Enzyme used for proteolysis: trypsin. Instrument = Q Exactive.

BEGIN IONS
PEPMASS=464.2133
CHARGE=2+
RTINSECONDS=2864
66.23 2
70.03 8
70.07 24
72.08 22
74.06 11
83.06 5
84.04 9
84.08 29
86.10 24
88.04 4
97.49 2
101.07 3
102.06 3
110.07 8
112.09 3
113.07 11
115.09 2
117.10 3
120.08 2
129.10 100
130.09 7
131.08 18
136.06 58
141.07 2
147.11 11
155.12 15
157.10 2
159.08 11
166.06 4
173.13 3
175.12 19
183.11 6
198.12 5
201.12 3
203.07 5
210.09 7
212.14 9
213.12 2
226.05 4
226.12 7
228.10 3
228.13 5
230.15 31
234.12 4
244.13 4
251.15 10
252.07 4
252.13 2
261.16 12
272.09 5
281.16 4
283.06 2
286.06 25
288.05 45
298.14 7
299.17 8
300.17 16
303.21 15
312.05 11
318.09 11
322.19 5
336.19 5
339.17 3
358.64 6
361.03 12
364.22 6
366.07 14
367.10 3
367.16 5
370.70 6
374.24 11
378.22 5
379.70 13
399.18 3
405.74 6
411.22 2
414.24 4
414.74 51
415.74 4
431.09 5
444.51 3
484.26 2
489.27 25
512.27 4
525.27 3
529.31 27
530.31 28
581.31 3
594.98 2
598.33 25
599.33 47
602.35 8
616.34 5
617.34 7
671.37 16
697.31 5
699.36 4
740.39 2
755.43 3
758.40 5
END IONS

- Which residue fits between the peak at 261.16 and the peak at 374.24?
  The observed gap, 113.08, agrees with the residue mass of leucine or isoleucine (L/I), 113.08.

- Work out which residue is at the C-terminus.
  Lysine, K.

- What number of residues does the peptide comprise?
  8 amino acid residues.

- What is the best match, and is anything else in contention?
  ASS[Phospho]LDLNK 99%

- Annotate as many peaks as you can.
  y1-H2O: 129.10
imm K-NH3: 84.08
y4: 489.27
imm L/I: 86.10
a2: 131.08
y6-H3PO4: 671.37
y7-H3PO4²⁺: 379.70
y2: 261.16
b2: 159.08
y1: 147.11
y3: 374.24
y5: 602.35
y1-NH3: 130.09
y7-H3PO4: 758.40
y6-H3PO4²⁺: 336.19
imm D: 88.04
y2-NH3: 244.13
b3-H3PO4: 228.10
b2-H2O: 141.07

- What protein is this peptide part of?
  RALBP1 associated Eps domain containing 2 (REPS2, F7CLI2, Macaca mulatta), residues 484 to 491 (other genes whose proteins hold it: 2).

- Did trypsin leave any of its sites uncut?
  There are none.

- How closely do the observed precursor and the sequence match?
  From the calculated m/z, 464.2128, an error of +1.1 ppm follows.

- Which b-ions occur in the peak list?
  b2.